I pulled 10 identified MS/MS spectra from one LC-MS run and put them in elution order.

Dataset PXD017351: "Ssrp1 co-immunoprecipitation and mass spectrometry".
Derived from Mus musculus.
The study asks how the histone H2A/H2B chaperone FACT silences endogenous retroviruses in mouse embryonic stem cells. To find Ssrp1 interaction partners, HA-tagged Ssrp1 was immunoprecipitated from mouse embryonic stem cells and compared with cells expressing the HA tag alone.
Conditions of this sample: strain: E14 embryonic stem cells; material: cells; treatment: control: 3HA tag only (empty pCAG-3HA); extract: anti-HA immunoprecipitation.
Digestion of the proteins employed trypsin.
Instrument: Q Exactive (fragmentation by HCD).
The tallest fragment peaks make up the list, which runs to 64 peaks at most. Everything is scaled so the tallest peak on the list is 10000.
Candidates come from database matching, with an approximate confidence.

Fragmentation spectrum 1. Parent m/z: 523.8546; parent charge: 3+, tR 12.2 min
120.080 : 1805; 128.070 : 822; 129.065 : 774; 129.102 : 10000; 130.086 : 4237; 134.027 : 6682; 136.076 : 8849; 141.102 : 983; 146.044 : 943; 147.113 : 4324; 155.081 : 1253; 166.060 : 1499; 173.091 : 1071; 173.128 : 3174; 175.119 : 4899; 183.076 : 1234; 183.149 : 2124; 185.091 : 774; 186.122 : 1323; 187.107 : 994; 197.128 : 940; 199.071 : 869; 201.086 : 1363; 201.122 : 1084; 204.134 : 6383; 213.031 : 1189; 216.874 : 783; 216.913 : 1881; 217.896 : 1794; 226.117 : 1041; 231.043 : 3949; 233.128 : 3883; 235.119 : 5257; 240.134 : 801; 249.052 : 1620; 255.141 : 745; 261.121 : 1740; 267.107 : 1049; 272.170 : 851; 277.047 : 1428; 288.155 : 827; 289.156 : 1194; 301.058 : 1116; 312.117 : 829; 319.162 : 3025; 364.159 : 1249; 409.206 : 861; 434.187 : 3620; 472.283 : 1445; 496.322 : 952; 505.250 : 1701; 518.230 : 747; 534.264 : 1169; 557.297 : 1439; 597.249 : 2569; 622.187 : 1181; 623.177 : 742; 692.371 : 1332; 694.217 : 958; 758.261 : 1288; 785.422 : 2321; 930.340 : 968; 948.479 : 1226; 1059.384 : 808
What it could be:
#1 C[+58.0055]DPHEATC[+58.0055]YDDGK (very likely, 90%)
Organism: Mus musculus
Annotated peaks:
129.102 y(1)-H2O
130.086 y(1)-NH3
134.027 a(1)
136.076 imm. Y
147.113 y(1)
186.122 y(2)-H2O
187.107 y(2)-NH3
204.134 y(2)
249.052 a(2)
277.047 b(2)
319.162 y(3)
364.159 internal PHE
434.187 y(4)
597.249 y(5)
622.187 b(5)-H2O
758.261 y(6)
930.340 y(8)
1059.384 y(9)

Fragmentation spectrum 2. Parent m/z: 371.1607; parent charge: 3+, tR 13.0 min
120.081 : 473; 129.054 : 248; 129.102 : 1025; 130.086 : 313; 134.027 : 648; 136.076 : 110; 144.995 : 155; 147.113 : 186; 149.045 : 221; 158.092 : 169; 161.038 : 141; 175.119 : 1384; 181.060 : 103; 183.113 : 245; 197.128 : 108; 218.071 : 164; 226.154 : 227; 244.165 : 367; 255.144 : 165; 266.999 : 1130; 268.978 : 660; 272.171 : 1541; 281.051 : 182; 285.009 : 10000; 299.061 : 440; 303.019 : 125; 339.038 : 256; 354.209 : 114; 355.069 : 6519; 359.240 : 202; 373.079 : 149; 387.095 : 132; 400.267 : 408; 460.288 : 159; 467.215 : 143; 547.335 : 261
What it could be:
#1 C[+58.0055]QNC[+58.0055]FKPR (very likely, 90%)
Annotated peaks:
120.081 imm. F
134.027 a(1)
158.092 y(1)-NH3
175.119 y(1)
255.144 y(2)-NH3
272.171 y(2)
387.095 b(3)-NH3
400.267 y(3)
467.215 y(7)-NH3^2+
547.335 y(4)

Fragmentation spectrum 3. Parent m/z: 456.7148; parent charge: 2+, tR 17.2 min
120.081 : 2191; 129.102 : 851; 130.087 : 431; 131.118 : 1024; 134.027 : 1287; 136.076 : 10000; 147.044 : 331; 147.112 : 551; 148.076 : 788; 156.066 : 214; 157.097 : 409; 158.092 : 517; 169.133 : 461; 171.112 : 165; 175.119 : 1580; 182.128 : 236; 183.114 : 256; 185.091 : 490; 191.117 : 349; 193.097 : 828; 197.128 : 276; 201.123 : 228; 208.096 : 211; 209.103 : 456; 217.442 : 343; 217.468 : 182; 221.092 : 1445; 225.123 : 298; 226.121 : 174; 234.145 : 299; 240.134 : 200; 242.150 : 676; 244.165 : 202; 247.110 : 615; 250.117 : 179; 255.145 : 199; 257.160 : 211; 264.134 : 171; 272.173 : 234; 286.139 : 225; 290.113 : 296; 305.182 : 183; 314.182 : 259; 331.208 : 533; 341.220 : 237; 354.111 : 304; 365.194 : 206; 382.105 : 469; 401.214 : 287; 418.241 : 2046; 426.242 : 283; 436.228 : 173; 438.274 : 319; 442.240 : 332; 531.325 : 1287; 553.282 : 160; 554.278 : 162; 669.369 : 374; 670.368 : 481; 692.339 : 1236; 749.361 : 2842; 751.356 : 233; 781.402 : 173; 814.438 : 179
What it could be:
#1 YGC[+58.0055]LSGVR (very likely, 90%)
Organism: Mus musculus
Annotated peaks:
129.102 internal GV-CO
136.076 imm. Y
157.097 internal GV
158.092 y(1)-NH3
175.119 y(1)
183.114 internal LS-H2O
193.097 a(2)
201.123 internal LS
221.092 b(2)
257.160 y(2)-NH3
314.182 y(3)-NH3
331.208 y(3)
354.111 a(3)
382.105 b(3)
401.214 y(4)-NH3
418.241 y(4)
531.325 y(5)
692.339 y(6)
749.361 y(7)

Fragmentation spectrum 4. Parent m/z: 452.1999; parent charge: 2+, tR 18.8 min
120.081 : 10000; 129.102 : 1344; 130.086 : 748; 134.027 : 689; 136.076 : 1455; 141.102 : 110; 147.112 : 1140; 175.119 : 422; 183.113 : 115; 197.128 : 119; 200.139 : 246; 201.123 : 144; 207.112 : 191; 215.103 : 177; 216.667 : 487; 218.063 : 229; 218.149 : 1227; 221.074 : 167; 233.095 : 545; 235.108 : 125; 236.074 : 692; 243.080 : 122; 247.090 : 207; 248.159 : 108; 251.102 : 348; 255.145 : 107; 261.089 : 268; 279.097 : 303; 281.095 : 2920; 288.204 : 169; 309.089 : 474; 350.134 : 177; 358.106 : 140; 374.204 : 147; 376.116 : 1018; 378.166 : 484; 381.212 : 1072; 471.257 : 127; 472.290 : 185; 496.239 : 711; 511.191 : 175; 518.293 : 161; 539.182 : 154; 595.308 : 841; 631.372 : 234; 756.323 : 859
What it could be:
#1 FC[+58.0055]VDYAK (very likely, 90%)
Organism: Mus musculus
Annotated peaks:
120.081 imm. F
129.102 y(1)-H2O
130.086 y(1)-NH3
136.076 imm. Y
147.112 y(1)
200.139 y(2)-H2O
201.123 y(2)-NH3
207.112 internal YA-CO
215.103 internal VD
218.149 y(2)
233.095 internal C[+58.0055]V-CO
235.108 internal YA
251.102 internal DY-CO
261.089 internal C[+58.0055]V
279.097 internal DY
281.095 a(2)
309.089 b(2)
350.134 internal DYA
376.116 internal C[+58.0055]VD
378.166 internal VDY
381.212 y(3)
496.239 y(4)
539.182 internal C[+58.0055]VDY
595.308 y(5)
756.323 y(6)

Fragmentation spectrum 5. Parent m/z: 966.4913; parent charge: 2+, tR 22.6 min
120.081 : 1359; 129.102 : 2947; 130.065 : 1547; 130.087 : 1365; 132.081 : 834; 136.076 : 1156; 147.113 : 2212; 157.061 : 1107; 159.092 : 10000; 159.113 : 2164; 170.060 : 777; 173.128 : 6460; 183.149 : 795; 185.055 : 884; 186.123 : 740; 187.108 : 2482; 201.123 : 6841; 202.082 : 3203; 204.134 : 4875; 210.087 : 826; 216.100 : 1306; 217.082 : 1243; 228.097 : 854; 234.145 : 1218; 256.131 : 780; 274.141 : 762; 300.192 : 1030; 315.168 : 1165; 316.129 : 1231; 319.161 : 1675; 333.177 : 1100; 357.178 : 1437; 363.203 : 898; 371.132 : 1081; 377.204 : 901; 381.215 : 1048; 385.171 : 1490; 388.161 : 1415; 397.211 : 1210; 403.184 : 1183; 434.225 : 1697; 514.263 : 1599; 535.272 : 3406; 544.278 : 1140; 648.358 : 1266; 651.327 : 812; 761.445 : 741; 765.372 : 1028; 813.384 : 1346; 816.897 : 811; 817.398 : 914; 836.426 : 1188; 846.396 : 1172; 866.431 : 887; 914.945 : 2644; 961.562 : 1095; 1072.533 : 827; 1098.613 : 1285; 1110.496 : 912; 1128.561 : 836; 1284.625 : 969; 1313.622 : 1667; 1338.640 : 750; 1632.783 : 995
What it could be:
#1 TVVSGSC[+58.0055]AAHSLLITTEGK (very likely, 90%)
Organism: Mus musculus
Annotated peaks:
129.102 y(1)-H2O
130.087 y(1)-NH3
147.113 y(1)
173.128 a(2)
186.123 y(2)-H2O
187.108 y(2)-NH3
201.123 b(2)
204.134 y(2)
300.192 b(3)
315.168 y(3)-H2O
333.177 y(3)
434.225 y(4)
535.272 y(5)
648.358 y(6)
761.445 y(7)
816.897 y(16)^2+
817.398 y(16)^2+ iso1
866.431 y(17)^2+
961.562 y(9)
1098.613 y(10)
1284.625 b(13)
1632.783 y(16)

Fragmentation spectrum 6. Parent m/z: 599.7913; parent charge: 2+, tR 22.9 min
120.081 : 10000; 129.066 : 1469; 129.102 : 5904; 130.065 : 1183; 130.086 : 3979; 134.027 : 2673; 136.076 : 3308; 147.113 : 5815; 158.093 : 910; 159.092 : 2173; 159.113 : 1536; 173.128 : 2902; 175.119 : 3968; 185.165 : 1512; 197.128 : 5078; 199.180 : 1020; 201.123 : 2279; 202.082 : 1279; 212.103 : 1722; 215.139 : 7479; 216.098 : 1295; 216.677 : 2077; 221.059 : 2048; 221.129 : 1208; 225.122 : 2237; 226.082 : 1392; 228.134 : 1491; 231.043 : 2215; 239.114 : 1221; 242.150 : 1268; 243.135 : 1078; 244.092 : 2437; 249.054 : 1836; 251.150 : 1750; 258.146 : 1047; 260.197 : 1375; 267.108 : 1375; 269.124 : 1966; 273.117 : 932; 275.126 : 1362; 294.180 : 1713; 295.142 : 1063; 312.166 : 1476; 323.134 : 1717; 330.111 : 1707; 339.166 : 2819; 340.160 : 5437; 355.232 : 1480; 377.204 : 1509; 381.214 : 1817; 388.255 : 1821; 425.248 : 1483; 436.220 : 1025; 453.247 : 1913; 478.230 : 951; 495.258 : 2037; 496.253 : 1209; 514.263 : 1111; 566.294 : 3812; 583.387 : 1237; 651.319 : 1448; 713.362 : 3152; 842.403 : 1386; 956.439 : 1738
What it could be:
#1 ELNEFANSFK (near certain, 99%)
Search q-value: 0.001
Annotated peaks:
120.081 imm. F
129.102 y(1)-H2O
130.086 y(1)-NH3
147.113 y(1)
215.139 a(2)
225.122 b(2)-H2O
243.135 b(2)
294.180 y(2)
339.166 b(3)-H2O
381.214 y(3)
478.230 y(4)-NH3
495.258 y(4)
566.294 y(5)
713.362 y(6)
842.403 y(7)
956.439 y(8)

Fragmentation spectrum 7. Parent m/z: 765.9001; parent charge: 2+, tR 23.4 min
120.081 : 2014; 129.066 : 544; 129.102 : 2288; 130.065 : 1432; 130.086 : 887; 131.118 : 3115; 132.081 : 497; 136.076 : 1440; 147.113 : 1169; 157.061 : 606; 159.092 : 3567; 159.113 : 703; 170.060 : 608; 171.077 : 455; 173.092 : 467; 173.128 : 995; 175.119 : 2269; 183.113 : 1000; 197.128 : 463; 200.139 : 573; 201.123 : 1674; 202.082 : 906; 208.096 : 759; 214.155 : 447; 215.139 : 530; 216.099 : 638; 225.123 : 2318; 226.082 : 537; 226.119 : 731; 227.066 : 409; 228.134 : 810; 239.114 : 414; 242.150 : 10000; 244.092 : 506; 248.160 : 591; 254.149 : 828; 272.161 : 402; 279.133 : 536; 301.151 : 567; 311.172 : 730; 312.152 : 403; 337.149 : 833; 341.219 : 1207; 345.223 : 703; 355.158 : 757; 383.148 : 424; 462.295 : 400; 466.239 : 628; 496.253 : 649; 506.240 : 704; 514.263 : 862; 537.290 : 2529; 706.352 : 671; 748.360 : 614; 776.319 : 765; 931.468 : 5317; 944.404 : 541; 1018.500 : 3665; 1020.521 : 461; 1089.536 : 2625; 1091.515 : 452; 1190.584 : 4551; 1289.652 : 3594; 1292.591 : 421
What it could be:
#1 LQVTASPQSLC[+58.0055]GLR (very likely, 90%)
Annotated peaks:
173.092 internal TA
173.128 internal VT-CO
175.119 y(1)
183.113 internal VT-H2O
200.139 internal QV-CO
201.123 internal VT
214.155 a(2)
216.099 internal QS
225.123 b(2)-NH3
226.119 internal PQ
228.134 internal QV
242.150 b(2)
254.149 internal VTA-H2O
272.161 internal VTA
341.219 b(3)
345.223 y(3)
466.239 y(8)^2+
506.240 y(4)
706.352 y(6)
931.468 y(8)
1018.500 y(9)
1089.536 y(10)
1190.584 y(11)
1289.652 y(12)

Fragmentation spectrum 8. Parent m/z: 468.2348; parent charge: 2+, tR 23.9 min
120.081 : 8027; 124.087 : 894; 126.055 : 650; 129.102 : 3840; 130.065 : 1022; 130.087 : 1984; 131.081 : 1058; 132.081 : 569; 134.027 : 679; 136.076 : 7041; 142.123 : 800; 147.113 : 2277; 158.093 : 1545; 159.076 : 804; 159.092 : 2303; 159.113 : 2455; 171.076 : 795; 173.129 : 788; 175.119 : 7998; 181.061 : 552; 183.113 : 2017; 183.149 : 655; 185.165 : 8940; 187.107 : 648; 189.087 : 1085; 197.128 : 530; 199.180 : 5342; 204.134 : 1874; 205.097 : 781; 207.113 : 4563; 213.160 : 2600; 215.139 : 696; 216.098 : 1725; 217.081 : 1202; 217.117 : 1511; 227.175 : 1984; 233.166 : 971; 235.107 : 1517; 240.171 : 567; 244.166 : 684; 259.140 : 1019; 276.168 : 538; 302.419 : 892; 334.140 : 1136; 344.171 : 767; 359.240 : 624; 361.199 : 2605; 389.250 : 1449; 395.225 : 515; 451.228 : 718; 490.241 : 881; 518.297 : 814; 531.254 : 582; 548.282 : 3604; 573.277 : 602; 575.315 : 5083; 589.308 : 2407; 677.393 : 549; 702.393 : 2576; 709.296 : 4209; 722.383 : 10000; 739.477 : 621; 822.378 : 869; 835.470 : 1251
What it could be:
#1 LLC[+58.0055]PFER (very likely, 90%)
Organism: Mus musculus
Annotated peaks:
120.081 imm. F
158.093 y(1)-NH3
175.119 y(1)
199.180 a(2)
227.175 b(2)
451.228 y(3)
531.254 y(4)-NH3
548.282 y(4)
709.296 y(5)
822.378 y(6)

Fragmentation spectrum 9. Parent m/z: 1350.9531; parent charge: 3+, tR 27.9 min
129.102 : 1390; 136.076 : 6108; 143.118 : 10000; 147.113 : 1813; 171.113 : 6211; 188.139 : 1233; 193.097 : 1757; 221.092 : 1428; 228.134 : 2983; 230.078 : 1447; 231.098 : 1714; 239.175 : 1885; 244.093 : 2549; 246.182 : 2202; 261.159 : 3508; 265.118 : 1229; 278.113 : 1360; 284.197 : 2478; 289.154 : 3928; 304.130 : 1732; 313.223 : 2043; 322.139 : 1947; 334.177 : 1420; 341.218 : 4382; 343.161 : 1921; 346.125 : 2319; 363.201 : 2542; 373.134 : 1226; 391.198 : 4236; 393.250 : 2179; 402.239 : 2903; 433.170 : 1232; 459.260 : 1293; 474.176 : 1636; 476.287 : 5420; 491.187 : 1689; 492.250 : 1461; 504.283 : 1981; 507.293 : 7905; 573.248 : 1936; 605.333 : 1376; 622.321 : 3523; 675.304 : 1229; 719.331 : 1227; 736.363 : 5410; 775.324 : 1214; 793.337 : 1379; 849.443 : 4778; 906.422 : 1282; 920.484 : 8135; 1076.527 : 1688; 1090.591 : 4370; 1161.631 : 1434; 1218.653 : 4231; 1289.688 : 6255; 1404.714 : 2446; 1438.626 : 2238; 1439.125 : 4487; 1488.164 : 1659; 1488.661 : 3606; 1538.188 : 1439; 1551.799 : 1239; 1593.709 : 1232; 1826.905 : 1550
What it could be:
#1 GILGYTEDQVVSC[+58.0055]DFNSNSHSSTFDAGAGIALNDNFVK (very likely, 90%)
Annotated peaks:
129.102 y(1)-H2O
136.076 imm. Y
143.118 a(2)
147.113 y(1)
171.113 b(2)
193.097 internal GY-CO
221.092 internal GY
228.134 internal QV
230.078 internal ND
231.098 internal TE
244.093 internal DQ
246.182 y(2)
265.118 internal YT
284.197 b(3)
304.130 internal GYT-H2O
313.223 a(4)
322.139 internal GYT
334.177 internal LGY
341.218 b(4)
343.161 internal DQV
346.125 internal TED
373.134 internal EDQ
393.250 y(3)
476.287 a(5)
491.187 internal NDNF
504.283 b(5)
507.293 y(4)
605.333 b(6)
622.321 y(5)
719.331 y(6)-NH3
736.363 y(6)
849.443 y(7)
920.484 y(8)
1076.527 b(10)
1090.591 y(10)
1161.631 y(11)
1218.653 y(12)
1289.688 y(13)
1404.714 y(14)
1438.626 y(27)^2+
1439.125 y(27)^2+ iso1
1488.164 y(28)^2+
1488.661 y(28)^2+ iso1
1826.905 y(18)

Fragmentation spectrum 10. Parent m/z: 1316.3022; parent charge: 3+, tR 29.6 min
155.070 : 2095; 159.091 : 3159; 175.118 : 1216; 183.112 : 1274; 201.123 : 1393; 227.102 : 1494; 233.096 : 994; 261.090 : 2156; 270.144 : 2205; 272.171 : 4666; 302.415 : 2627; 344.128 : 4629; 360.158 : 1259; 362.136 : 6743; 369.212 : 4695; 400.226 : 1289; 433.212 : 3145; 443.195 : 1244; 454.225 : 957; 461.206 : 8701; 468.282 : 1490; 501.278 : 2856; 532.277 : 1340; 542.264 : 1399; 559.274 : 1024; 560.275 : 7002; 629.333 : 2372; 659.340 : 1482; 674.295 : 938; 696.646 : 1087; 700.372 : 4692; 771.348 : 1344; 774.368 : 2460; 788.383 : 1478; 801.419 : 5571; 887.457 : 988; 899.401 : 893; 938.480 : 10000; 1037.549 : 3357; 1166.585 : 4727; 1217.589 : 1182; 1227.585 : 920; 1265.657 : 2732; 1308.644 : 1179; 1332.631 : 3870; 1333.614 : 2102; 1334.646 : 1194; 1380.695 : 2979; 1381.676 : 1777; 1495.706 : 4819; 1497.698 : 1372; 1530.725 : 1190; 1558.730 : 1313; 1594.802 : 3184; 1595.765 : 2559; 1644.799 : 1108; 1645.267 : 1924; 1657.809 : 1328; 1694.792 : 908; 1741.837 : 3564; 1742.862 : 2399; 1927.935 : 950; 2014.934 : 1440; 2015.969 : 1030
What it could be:
#1 VTC[+58.0055]VVVDISKDDPEVQFSWFVDDVEVHTAQTQPR (very likely, 90%)
Annotated peaks:
159.091 imm. W
175.118 y(1)
183.112 b(2)-H2O
201.123 b(2)
227.102 internal PE
233.096 internal C[+58.0055]V-CO
261.090 internal C[+58.0055]V
272.171 y(2)
344.128 b(3)-H2O
360.158 internal C[+58.0055]VV
362.136 b(3)
400.226 y(3)
433.212 a(4)
443.195 b(4)-H2O
454.225 internal PEVQ
461.206 b(4)
501.278 y(4)
532.277 a(5)
542.264 b(5)-H2O
560.275 b(5)
629.333 y(5)
659.340 b(6)
700.372 y(6)
771.348 b(14)-NH3^2+
774.368 b(7)
801.419 y(7)
887.457 b(8)
938.480 y(8)
1037.549 y(9)
1166.585 y(10)
1217.589 b(11)
1265.657 y(11)
1332.631 b(12)
1380.695 y(12)
1495.706 y(13)
1530.725 y(26)^2+
1558.730 b(14)
1594.802 y(14)
1644.799 y(28)^2+
1657.809 b(15)
1741.837 y(15)
1927.935 y(16)
2014.934 y(17)